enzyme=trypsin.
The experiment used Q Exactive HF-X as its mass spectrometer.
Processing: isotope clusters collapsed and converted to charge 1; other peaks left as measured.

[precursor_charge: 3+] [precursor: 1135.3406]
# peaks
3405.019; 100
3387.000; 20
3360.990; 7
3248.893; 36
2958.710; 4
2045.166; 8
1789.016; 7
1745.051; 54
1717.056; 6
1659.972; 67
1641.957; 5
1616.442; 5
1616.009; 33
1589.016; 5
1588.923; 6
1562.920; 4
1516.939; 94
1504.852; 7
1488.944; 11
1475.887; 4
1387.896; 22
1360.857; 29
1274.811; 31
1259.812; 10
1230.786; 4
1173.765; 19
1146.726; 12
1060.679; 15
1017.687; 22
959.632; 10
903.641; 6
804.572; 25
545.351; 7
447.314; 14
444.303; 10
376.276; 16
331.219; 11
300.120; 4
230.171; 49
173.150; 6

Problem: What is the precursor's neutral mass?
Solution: The neutral mass is 3403.000 Da, from (m/z − 1.00728) × 3.

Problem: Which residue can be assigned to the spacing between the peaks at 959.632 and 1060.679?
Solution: The gap is 101.047, which matches threonine (T), residue mass 101.048.

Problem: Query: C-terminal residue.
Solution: It is lysine (K).

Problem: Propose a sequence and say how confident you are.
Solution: (tmt)-TLTGK(tmt)TITLEVEPSDTIENVK(tmt)AK(tmt) [very high, 99%]

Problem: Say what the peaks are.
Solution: 1516.94 [b10+] | 1659.97 [y11+] | 1745.05 [b12+] | 230.17 [cleaved tag] | 1616.01 [b11+] | 1274.81 [b8+] | 1360.86 [y8+] | 804.57 [y3+] | 1017.69 [y5+] | 1387.90 [b9+] | 1173.77 [b7+] | 376.28 [y1+] | 1060.68 [b6+] | 447.31 [y2+] | 1146.73 [y6+] | 331.22 [b1+] | 1488.94 [a10+] | 1259.81 [y7+] | 959.63 [b5+] | 444.30 [b2+] | 545.35 [b3+] | 1789.02 [y12+] | 903.64 [y4+] | 1717.06 [a12+] | 1641.96 [y11-H2O+] | 1475.89 [y9+] | 300.12 [internal PSD] | 1562.92 [y10+]

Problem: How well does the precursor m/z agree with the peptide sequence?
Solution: We calculate m/z 1135.3405, so the error is +0.1 ppm.